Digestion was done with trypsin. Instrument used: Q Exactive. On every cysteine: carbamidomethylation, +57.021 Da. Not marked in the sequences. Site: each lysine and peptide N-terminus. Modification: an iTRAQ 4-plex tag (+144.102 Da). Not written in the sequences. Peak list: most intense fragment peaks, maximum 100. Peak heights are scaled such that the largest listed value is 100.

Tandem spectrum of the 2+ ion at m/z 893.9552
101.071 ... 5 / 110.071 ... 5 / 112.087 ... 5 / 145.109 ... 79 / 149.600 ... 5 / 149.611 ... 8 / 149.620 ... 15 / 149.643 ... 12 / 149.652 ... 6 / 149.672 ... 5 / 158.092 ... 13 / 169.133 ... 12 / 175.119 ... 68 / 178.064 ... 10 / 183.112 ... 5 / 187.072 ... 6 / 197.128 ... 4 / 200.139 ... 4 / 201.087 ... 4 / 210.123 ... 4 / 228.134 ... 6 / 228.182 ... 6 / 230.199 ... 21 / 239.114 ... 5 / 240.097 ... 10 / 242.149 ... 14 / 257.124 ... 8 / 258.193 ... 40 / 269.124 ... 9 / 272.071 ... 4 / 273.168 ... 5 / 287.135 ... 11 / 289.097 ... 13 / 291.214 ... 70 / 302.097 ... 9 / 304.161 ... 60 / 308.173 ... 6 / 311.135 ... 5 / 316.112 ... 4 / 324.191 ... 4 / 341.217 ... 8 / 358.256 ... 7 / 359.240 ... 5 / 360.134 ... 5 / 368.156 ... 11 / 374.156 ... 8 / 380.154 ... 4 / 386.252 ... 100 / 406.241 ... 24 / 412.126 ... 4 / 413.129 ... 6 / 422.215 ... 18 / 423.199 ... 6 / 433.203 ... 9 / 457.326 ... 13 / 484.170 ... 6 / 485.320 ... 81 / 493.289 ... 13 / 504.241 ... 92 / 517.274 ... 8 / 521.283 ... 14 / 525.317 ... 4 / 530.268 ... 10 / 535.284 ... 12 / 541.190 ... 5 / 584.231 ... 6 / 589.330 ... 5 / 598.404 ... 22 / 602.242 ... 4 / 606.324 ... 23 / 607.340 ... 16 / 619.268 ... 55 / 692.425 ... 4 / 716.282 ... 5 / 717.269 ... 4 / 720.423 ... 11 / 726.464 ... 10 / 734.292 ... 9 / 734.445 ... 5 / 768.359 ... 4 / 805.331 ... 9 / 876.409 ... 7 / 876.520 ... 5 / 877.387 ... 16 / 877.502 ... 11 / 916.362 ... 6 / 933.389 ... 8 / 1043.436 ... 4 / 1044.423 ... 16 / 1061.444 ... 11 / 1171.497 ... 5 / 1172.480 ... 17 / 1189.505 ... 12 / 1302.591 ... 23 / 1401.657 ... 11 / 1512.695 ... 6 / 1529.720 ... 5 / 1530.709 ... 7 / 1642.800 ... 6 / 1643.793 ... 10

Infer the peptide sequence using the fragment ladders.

Neutral mass 1785.896 Da (precursor m/z 893.9552, 2+).

y series, C-terminal end first, starting from the mass of water plus a proton (19.018):
y1 175.119: +156.101 = R
y2 304.161: +129.042 = E
y3 433.203: +129.042 = E
y4 504.241: +71.038 = A
y5 619.268: +115.027 = D
y6 734.292: +115.024 = D
y7 805.331: +71.039 = A
y8 933.389: +128.058 = Q
y9 1061.444: +128.055 = Q
y10 1189.505: +128.061 = Q
y11 1302.591: +113.086 = L/I
y12 1401.657: +99.066 = V
y13 1529.720: +128.063 = Q
From the last y ion up to MH+: 257.18 = L/I with the terminal +144.10

Stepping through the b ions from the N-terminus, beginning from a proton (1.007):
b1 258.193: +257.186 = L/I with the terminal +144.10
b2 386.252: +128.059 = Q
b3 485.320: +99.068 = V
b4 598.404: +113.084 = L/I
b5 726.464: +128.060 = Q

The match is IQVLQQQADDAEER (calculated mass 1785.898 Da). The masses do not tell L from I, so that choice is not read from the ladders.

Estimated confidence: 99%
Fragment matches: 175.119 is y1 | 304.161 is y2 | 433.203 is y3 | 504.241 is y4 | 619.268 is y5 | 734.292 is y6 | 805.331 is y7 | 933.389 is y8 | 1061.444 is y9 | 1189.505 is y10 | 1302.591 is y11 | 1401.657 is y12 | 1529.720 is y13 | 258.193 is b1 | 386.252 is b2 | 485.320 is b3 | 598.404 is b4 | 726.464 is b5 | 158.092 is y1-NH3 | 287.135 is y2-NH3 | 602.242 is y5-NH3 | 716.282 is y6-H2O | 717.269 is y6-NH3 | 916.362 is y8-NH3 | 1043.436 is y9-H2O | 1044.423 is y9-NH3 | 1171.497 is y10-H2O | 1172.480 is y10-NH3 | 1512.695 is y13-NH3 | 230.199 is a1 | 358.256 is a2 | 457.326 is a3 | 187.072 is int(AD) | 200.139 is int(QV-CO) | 201.087 is int(AE) | 228.134 is int(QV) | 242.149 is int(LQ) | 257.124 is int(QQ) | 302.097 is int(ADD) | 316.112 is int(DAE) | 341.217 is int(QVL) | 101.071 is imm. Q | 112.087 is imm. R-NH3 | 145.109 is whole tag